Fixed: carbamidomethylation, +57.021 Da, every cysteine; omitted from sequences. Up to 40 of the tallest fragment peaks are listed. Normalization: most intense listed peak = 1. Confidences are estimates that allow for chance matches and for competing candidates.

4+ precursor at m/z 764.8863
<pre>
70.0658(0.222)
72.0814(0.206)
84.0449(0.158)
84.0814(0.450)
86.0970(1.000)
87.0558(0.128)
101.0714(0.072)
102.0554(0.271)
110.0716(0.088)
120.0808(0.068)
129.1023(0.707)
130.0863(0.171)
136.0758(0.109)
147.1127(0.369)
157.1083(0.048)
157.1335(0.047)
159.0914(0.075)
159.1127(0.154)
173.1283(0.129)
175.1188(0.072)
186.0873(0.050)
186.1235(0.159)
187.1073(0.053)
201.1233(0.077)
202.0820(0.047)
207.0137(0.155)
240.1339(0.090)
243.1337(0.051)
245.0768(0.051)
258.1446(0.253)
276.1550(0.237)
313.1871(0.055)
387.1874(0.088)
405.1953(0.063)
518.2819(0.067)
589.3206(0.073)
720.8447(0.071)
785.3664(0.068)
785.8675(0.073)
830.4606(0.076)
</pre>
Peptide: RQAQQERDELADEIANSSGKGALALEEK (good)
Mods: none; Calculated mass: 3055.5170 Da; Intensity explained: 70%; Bond coverage: 8 of 27; From protein: Myosin-9 (Myh9, Q8VDD5); Protein positions: 1697-1724; Species: Mus musculus; Measured neutral mass: 3055.516 Da
Peak identities: 84.0449 -> imm(E-18) | 84.0814 -> imm(K-17) | 86.0970 -> imm(L/I) | 87.0558 -> imm(N) | 101.0714 -> imm(Q) | 102.0554 -> imm(E) | 129.1023 -> y1-18 | 130.0863 -> y1-17 | 147.1127 -> y1 | 258.1446 -> y2-18 | 276.1550 -> y2 | 313.1871 -> internal-GALA | 387.1874 -> y3-18 | 405.1953 -> y3 | 518.2819 -> y4 | 589.3206 -> y5 | 720.8447 -> b12(2+) | 785.3664 -> b13(2+) | 785.8675 -> b13(2+) 13C | 830.4606 -> y8

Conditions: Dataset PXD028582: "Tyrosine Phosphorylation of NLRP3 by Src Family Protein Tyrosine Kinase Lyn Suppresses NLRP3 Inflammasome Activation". Species of origin: Mus musculus. Digestion was done with trypsin. Note that the instrument was Q Exactive HF.